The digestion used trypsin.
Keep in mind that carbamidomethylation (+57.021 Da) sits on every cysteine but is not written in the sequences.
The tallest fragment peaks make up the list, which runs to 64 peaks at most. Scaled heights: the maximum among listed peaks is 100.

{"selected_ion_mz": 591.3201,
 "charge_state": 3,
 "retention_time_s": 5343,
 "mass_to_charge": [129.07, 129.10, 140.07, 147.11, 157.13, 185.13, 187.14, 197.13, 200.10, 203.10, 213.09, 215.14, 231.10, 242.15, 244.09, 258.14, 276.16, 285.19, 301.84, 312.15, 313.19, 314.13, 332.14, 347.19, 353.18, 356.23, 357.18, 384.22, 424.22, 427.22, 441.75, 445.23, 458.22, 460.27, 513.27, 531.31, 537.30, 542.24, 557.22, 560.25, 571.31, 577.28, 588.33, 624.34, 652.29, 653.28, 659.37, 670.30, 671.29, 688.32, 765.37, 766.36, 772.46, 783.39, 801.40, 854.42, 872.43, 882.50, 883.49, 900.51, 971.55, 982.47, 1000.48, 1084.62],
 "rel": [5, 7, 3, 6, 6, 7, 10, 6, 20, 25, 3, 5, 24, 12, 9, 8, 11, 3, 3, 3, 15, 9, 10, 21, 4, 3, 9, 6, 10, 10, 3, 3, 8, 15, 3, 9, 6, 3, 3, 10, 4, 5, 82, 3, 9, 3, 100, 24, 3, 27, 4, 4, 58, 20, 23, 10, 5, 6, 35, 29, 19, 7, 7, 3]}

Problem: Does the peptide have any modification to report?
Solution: No reportable modification.

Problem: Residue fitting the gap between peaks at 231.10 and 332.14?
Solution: Spacing 101.04 -> threonine (T), residue mass 101.05.

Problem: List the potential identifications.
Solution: TETIDQLAQLAGALAEK
Chance of being right: 99%
Close rivals: none in contention

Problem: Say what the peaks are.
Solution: int AG 129.07 | y1-18 129.10 | y1 147.11 | int LA-28 157.13 | int LA 185.13 | int TI-28 187.14 | int TI-18 197.13 | int AQ 200.10 | a2 203.10 | b2-18 213.09 | int TI 215.14 | b2 231.10 | int QL 242.15 | int DQ 244.09 | y2-18 258.14 | y2 276.16 | int QLA 313.19 | b3-18 314.13 | b3 332.14 | y3 347.19 | int IDQ 357.18 | int AQLA 384.22 | b4-18 427.22 | y9-18^2 441.75 | b4 445.23 | int TIDQ 458.22 | y4 460.27 | y5 531.31 | b5-18 542.24 | b5 560.25 | y6-17 571.31 | y6 588.33 | y7 659.37 | b6-18 670.30 | b6-17 671.29 | b6 688.32 | y8 772.46 | b7-18 783.39 | b7 801.40 | b8-18 854.42 | b8 872.43 | y9-18 882.50 | y9-17 883.49 | y9 900.51 | y10 971.55 | b9-18 982.47 | b9 1000.48 | y11 1084.62

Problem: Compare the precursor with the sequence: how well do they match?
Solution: The mass error is +1.2 ppm, as the calculated m/z is 591.3194.